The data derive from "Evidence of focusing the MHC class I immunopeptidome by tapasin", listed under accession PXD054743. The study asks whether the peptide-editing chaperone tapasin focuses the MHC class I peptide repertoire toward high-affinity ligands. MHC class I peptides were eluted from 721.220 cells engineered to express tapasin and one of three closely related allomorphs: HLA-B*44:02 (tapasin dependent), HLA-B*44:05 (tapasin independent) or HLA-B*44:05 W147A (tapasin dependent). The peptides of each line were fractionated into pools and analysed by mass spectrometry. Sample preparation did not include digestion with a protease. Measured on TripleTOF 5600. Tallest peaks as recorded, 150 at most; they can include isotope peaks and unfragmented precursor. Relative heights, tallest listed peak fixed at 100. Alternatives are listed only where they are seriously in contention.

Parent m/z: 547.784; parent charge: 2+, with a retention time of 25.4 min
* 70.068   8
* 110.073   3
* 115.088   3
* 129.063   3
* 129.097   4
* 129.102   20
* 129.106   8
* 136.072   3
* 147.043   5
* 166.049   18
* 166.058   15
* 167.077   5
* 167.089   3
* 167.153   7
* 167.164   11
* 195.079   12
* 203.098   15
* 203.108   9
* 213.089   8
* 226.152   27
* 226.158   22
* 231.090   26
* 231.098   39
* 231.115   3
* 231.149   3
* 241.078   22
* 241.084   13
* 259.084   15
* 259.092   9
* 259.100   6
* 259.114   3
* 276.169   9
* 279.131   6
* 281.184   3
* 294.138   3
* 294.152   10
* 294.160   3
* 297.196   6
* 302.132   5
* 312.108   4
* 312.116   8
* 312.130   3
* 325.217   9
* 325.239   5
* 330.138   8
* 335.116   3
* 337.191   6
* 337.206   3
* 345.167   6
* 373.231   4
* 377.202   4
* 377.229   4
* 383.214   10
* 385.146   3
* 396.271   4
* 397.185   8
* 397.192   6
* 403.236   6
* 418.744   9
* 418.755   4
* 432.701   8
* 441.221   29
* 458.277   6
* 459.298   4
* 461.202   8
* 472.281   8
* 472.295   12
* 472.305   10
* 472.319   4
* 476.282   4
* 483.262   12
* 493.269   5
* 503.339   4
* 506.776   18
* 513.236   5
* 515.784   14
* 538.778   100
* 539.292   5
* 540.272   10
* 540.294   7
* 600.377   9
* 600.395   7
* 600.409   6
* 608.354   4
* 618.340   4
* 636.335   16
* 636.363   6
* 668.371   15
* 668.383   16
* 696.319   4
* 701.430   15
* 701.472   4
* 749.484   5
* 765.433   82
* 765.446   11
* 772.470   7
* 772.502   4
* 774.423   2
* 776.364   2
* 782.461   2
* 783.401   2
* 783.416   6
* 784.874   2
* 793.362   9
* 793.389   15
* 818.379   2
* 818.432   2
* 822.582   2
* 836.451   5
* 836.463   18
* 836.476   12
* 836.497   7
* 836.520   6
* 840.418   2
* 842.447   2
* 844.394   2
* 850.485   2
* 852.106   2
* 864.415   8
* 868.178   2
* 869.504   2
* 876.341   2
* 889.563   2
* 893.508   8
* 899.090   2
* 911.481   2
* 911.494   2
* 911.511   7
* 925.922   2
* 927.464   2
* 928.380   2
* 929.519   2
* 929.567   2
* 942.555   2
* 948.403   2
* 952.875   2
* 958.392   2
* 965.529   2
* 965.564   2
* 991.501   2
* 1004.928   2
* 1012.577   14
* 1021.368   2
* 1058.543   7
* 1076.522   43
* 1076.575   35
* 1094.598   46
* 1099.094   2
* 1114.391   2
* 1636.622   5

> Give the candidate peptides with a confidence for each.
EEAPKVFKM(ox)
Confidence in the match: firm, 99%
Other possibilities: none

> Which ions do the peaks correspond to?
70.068 [immonium P]; 231.098 [a2]; 241.084 [b2-H2O]; 259.092 [b2]; 294.152 [y2]; 297.196 [internal-APK]; 302.132 [a3]; 312.116 [b3-H2O]; 330.138 [b3]; 383.214 [y6(2+)]; 418.744 [y7(2+)]; 441.221 [y3]; 472.295 [internal-PKVF]; 483.262 [y8(2+)]; 503.339 [internal-KVFK]; 515.784 [p-CH4SO(2+)]; 538.778 [p-H2O(2+)]; 540.294 [y4]; 636.335 [b6-H2O]; 668.383 [y5]; 765.433 [y6]; 783.416 [b7-H2O]; 836.476 [y7]; 911.511 [b8-H2O]; 929.519 [b8]; 965.529 [y8]

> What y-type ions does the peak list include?
y2, y3, y4, y5, y6, y7 and y8.

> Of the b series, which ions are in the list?
b2, b3 and b8.

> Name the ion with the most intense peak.
Ion p-H2O(2+) is the peak at m/z 538.778: the whole peptide after loss of water.